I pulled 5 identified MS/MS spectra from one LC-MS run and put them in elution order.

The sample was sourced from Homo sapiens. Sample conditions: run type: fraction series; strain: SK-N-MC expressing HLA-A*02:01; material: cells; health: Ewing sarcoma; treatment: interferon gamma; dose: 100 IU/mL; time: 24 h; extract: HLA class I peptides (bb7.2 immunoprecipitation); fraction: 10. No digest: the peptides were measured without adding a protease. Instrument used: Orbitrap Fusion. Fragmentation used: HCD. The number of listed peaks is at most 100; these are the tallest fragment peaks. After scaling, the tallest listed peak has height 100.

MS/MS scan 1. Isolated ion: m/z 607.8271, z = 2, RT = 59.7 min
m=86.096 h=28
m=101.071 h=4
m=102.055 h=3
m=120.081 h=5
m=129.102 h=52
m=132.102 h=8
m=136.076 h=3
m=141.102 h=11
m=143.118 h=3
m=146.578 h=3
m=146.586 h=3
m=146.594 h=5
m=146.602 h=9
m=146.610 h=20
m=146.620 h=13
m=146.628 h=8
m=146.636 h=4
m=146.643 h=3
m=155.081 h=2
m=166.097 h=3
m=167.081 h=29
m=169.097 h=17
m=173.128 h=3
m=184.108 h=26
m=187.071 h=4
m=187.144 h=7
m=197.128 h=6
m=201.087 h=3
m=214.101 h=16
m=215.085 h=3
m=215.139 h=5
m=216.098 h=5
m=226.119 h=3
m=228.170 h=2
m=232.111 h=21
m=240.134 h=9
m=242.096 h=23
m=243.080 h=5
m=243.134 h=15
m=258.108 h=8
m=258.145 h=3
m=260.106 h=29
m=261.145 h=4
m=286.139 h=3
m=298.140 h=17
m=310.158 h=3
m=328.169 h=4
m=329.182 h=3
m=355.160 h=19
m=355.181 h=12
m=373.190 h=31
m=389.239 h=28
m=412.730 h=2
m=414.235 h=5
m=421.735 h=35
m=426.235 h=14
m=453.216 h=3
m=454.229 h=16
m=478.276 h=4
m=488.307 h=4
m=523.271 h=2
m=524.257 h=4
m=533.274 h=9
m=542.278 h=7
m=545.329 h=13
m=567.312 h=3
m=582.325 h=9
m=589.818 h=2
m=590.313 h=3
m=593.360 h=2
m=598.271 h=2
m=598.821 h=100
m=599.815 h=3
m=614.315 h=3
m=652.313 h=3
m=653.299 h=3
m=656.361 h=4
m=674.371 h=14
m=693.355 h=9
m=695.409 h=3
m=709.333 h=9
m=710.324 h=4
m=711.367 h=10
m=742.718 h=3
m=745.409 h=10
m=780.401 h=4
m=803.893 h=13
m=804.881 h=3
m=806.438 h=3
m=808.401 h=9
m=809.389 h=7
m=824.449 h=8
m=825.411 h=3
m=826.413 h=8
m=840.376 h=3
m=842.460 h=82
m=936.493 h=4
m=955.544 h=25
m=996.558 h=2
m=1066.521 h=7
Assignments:
| m/z | ion |
|---|---|
| 132.102 | y1 +L |
| 261.145 | y2 +E |
| 389.239 | y3 +K |
| 488.307 | y4 +V |
| 545.329 | y5 +G |
| 674.371 | y6 +E |
| 745.409 | y7 +A |
| 842.460 | y8 +P |
| 421.735 | y8^2 |
| 955.544 | y9 +L |
| 478.276 | y9^2 |
| 260.106 | b2 +QM |
| 373.190 | b3 +L |
| 826.413 | b8 |
| 542.278 | b10^2 +KE |
| 243.134 | y2-H2O |
| 656.361 | y6-H2O |
| 824.449 | y8-H2O |
| 412.730 | y8-H2O^2 |
| 242.096 | b2-H2O |
| 243.080 | b2-NH3 |
| 355.181 | b3-H2O |
| 453.216 | b4-NH3 |
| 523.271 | b5-H2O |
| 524.257 | b5-NH3 |
| 652.313 | b6-H2O |
| 653.299 | b6-NH3 |
| 709.333 | b7-H2O |
| 710.324 | b7-NH3 |
| 808.401 | b8-H2O |
| 809.389 | b8-NH3 |
| 936.493 | b9-H2O |
| 1066.521 | b10-NH3 |
| 533.274 | b10-H2O^2 |
| 101.071 | a1 |
| 232.111 | a2 |
| 598.821 | precursor-H2O^2 |
| 141.102 | PA-CO internal |
| 169.097 | PA internal |
| 187.071 | EG internal |
| 201.087 | AE internal |
| 228.170 | VK internal |
| 240.134 | KE-H2O internal |
| 258.108 | AEG internal |
| 258.145 | KE internal |
| 286.139 | EGV internal |
| 298.140 | PAE internal |
| 355.160 | PAEG internal |
| 414.235 | EGVK internal |
| 454.229 | PAEGV internal |
| 582.325 | PAEGVK internal |
| 86.096 | Imm-L/I |
| 102.055 | Imm-E |
Matches:
  QMLPAEGVKEL (confidence 99%)
Chemical formula: C53H91N13O17S | Precursor mass error: +1.6 ppm | Share of listed intensity explained: 68%

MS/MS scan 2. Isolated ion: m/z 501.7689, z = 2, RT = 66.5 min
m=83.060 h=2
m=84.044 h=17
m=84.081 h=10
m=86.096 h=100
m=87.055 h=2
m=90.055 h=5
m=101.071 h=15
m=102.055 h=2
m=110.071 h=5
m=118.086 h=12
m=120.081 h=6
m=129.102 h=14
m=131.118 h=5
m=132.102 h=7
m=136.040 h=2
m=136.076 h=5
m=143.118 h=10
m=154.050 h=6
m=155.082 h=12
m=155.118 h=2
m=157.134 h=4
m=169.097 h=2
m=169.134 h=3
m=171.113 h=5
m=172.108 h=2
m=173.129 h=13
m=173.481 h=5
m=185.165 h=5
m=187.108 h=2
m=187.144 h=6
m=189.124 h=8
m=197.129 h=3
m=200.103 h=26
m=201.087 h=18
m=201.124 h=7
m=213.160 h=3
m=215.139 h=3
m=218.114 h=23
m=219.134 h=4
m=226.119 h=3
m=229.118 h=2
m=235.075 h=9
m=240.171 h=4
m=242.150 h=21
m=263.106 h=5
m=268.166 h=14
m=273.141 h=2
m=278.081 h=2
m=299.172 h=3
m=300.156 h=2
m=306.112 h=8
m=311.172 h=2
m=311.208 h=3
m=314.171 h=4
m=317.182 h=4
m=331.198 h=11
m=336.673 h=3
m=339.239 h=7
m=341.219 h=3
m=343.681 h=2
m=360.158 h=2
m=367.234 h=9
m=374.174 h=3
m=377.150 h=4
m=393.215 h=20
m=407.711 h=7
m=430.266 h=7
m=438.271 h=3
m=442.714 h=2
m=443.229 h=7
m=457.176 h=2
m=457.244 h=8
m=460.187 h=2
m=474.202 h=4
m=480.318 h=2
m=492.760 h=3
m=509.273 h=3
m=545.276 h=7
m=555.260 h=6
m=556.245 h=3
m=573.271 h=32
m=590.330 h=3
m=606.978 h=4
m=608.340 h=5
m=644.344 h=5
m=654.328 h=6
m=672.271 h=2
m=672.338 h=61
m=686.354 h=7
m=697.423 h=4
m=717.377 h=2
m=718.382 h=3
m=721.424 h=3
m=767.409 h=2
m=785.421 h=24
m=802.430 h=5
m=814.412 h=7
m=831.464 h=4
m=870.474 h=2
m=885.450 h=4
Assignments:
| m/z | ion |
|---|---|
| 90.055 | y1 +A |
| 218.114 | y2 +Q |
| 331.198 | y3 +I |
| 430.266 | y4 +V |
| 697.423 | y7 +PGL |
| 235.075 | b2 +SM(+15.99) |
| 306.112 | b3 +A |
| 460.187 | b5 +PG |
| 573.271 | b6 +L |
| 672.338 | b7 +V |
| 785.421 | b8 +I |
| 200.103 | y2-H2O |
| 201.087 | y2-NH3 |
| 314.171 | y3-NH3 |
| 509.273 | b6-CH4SO |
| 555.260 | b6-H2O |
| 608.340 | b7-CH4SO |
| 654.328 | b7-H2O |
| 721.424 | b8-CH4SO |
| 767.409 | b8-H2O |
| 545.276 | a6 |
| 644.344 | a7 |
| 492.760 | precursor-H2O^2 |
| 143.118 | GL-CO internal |
| 155.082 | PG internal |
| 169.097 | AP internal |
| 171.113 | GL internal |
| 185.165 | LV-CO internal |
| 213.160 | LV internal |
| 226.119 | APG internal |
| 242.150 | IQ internal |
| 268.166 | PGL internal |
| 341.219 | VIQ internal |
| 367.234 | PGLV internal |
| 480.318 | PGLVI internal |
| 84.044 | Imm-Q-NH3 |
| 86.096 | Imm-L/I |
| 101.071 | Imm-Q |
Matches:
  SM(+15.99)APGLVIQA (confidence 99%)
Chemical formula: C43H75N11O14S | Precursor mass error: +1.7 ppm | Share of listed intensity explained: 63%

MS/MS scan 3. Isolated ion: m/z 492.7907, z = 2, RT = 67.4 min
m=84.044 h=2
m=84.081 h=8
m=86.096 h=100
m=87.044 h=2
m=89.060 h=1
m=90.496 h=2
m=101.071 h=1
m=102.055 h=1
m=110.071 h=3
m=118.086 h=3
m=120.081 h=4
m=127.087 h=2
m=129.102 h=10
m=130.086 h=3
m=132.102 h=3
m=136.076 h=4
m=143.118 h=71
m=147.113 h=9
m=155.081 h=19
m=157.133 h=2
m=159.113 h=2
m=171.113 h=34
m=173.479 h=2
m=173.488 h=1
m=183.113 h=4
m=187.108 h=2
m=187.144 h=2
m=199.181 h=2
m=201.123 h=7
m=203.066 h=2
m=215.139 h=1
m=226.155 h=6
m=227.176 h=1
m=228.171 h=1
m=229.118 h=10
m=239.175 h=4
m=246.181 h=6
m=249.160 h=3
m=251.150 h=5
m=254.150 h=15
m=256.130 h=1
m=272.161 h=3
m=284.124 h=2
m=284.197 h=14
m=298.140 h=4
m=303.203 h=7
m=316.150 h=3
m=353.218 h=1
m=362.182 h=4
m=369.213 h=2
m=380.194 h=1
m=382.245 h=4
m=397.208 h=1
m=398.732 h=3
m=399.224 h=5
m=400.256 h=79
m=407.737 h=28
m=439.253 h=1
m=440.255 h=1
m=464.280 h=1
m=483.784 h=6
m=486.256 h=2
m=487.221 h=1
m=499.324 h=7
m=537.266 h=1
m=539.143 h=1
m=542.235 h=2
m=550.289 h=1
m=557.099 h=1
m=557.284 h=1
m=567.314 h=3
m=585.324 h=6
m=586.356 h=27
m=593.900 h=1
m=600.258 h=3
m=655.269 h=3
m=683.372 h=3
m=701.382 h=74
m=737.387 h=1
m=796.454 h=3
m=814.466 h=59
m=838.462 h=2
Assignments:
| m/z | ion |
|---|---|
| 147.113 | y1 +K |
| 246.181 | y2 +V |
| 303.203 | y3 +G |
| 400.256 | y4 +P |
| 499.324 | y5 +V |
| 586.356 | y6 +S |
| 701.382 | y7 +D |
| 814.466 | y8 +L |
| 407.737 | y8^2 |
| 464.280 | y9^2 +L |
| 171.113 | b2 +GL |
| 284.197 | b3 +L |
| 399.224 | b4 +D |
| 486.256 | b5 +S |
| 585.324 | b6 +V |
| 838.462 | b9 +PGV |
| 129.102 | y1-H2O |
| 130.086 | y1-NH3 |
| 228.171 | y2-H2O |
| 382.245 | y4-H2O |
| 683.372 | y7-H2O |
| 796.454 | y8-H2O |
| 398.732 | y8-H2O^2 |
| 567.314 | b6-H2O |
| 143.118 | a2 |
| 483.784 | precursor-H2O^2 |
| 127.087 | PG-CO internal |
| 155.081 | PG internal |
| 159.113 | SV-CO internal |
| 187.108 | SV internal |
| 199.181 | LL-CO internal |
| 201.123 | LD-CO internal |
| 203.066 | DS internal |
| 227.176 | LL internal |
| 229.118 | LD internal |
| 254.150 | VPG internal |
| 298.140 | LDS-H2O internal |
| 316.150 | LDS internal |
| 353.218 | VPGV internal |
| 84.081 | Imm-K-NH3 |
| 86.096 | Imm-L/I |
Matches:
  GLLDSVPGVK (confidence 99%)
Chemical formula: C44H77N11O14 | Precursor mass error: +1.7 ppm | Share of listed intensity explained: 88%

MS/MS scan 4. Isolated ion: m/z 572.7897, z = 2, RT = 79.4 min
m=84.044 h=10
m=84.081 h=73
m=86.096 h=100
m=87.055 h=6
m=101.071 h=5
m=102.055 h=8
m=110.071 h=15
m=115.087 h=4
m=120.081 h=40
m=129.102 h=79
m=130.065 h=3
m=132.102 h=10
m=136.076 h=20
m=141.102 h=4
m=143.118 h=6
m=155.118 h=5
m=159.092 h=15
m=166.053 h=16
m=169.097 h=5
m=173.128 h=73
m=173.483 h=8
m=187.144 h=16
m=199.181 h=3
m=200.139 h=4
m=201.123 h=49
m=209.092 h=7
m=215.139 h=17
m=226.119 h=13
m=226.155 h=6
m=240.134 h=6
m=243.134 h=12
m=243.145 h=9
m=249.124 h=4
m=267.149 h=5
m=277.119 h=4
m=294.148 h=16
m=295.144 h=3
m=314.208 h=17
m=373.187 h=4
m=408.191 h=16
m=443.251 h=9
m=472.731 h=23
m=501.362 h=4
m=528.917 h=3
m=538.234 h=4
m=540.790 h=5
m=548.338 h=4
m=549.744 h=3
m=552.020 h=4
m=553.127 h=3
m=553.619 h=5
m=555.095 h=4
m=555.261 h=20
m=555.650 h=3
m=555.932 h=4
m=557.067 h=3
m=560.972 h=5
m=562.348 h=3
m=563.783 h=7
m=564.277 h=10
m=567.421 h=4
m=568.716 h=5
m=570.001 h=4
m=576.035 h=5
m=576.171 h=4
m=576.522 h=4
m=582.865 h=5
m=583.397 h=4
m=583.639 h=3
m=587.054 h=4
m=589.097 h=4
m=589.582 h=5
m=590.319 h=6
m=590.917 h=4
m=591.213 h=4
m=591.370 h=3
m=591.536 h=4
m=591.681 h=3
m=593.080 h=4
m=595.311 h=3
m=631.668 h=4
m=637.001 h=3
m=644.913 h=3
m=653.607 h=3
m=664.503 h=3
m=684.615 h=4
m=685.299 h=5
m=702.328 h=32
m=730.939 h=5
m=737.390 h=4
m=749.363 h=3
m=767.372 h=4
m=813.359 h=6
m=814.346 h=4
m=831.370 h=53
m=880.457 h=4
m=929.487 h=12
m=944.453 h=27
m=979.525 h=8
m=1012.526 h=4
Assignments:
| m/z | ion |
|---|---|
| 166.053 | y1 +M(+15.99) |
| 294.148 | y2 +K |
| 408.191 | y3 +N |
| 555.261 | y4 +F |
| 702.328 | y5 +F |
| 831.370 | y6 +E |
| 944.453 | y7 +I |
| 472.731 | y7^2 |
| 201.123 | b2 +SL |
| 314.208 | b3 +I |
| 443.251 | b4 +E |
| 590.319 | b5 +F |
| 737.390 | b6 +F |
| 979.525 | b8 +NK |
| 277.119 | y2-NH3 |
| 538.234 | y4-NH3 |
| 685.299 | y5-NH3 |
| 767.372 | y6-CH4SO |
| 813.359 | y6-H2O |
| 814.346 | y6-NH3 |
| 880.457 | y7-CH4SO |
| 173.128 | a2 |
| 540.790 | precursor-CH4SO^2 |
| 563.783 | precursor-H2O^2 |
| 564.277 | precursor-NH3^2 |
| 215.139 | IE-CO internal |
| 243.134 | IE internal |
| 243.145 | NK internal |
| 267.149 | FF-CO internal |
| 295.144 | FF internal |
| 84.044 | Imm-E-H2O |
| 84.081 | Imm-K-NH3 |
| 86.096 | Imm-L/I |
| 87.055 | Imm-N |
| 102.055 | Imm-E |
| 120.081 | Imm-F |
Matches:
  SLIEFFNKM(+15.99) (confidence 99%)
Chemical formula: C53H81N11O15S | Precursor mass error: +1.2 ppm | Share of listed intensity explained: 63%

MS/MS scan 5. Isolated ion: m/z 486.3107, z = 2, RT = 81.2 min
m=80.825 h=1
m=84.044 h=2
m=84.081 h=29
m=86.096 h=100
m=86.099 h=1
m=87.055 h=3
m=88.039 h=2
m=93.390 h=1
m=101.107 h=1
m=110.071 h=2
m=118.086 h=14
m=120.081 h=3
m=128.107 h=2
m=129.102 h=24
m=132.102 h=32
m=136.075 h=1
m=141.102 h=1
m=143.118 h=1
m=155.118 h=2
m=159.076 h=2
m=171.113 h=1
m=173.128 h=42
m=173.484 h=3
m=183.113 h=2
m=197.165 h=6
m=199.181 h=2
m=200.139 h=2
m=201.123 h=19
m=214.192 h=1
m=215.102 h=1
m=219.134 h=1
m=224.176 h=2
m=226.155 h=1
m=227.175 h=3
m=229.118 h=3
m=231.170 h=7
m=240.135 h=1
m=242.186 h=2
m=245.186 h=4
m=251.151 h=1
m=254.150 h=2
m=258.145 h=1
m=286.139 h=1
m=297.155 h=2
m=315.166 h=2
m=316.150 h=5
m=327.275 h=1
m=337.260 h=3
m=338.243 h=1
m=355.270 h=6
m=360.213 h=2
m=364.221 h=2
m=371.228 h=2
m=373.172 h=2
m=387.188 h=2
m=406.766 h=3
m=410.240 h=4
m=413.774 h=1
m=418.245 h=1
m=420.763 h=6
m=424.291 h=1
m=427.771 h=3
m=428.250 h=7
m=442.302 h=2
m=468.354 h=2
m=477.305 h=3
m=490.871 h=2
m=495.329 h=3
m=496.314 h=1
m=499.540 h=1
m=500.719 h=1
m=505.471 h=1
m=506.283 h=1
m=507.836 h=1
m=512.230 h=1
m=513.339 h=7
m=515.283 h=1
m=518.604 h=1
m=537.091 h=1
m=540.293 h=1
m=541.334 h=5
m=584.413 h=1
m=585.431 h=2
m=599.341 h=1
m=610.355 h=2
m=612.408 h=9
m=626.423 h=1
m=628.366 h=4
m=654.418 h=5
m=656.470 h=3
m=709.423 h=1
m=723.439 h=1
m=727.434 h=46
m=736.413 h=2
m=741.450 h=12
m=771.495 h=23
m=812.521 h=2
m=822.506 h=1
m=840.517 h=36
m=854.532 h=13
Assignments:
| m/z | ion |
|---|---|
| 132.102 | y1 +L |
| 245.186 | y2 +I |
| 360.213 | y3 +D |
| 242.186 | b2 +KL |
| 355.270 | b3 +L |
| 442.302 | b4 +S |
| 513.339 | b5 +A |
| 612.408 | b6 +V |
| 727.434 | b7 +D |
| 364.221 | b7^2 |
| 840.517 | b8 +I |
| 420.763 | b8^2 |
| 227.175 | y2-H2O |
| 599.341 | y6-H2O |
| 224.176 | b2-H2O |
| 337.260 | b3-H2O |
| 338.243 | b3-NH3 |
| 424.291 | b4-H2O |
| 495.329 | b5-H2O |
| 496.314 | b5-NH3 |
| 709.423 | b7-H2O |
| 822.506 | b8-H2O |
| 101.107 | a1 |
| 214.192 | a2 |
| 327.275 | a3 |
| 584.413 | a6 |
| 812.521 | a8 |
| 477.305 | precursor-H2O^2 |
| 143.118 | AV-CO internal |
| 159.076 | SA internal |
| 171.113 | AV internal |
| 173.128 | LS-CO internal |
| 183.113 | LS-H2O internal |
| 201.123 | LS internal |
| 215.102 | VD internal |
| 229.118 | DI internal |
| 240.135 | SAV-H2O internal |
| 258.145 | SAV internal |
| 286.139 | AVD internal |
| 371.228 | LSAV internal |
| 373.172 | SAVD internal |
| 84.081 | Imm-K-NH3 |
| 86.096 | Imm-L/I |
| 88.039 | Imm-D |
Matches:
  KLLSAVDIL (confidence 99%)
Chemical formula: C45H82N10O13 | Precursor mass error: +0.6 ppm | Share of listed intensity explained: 66%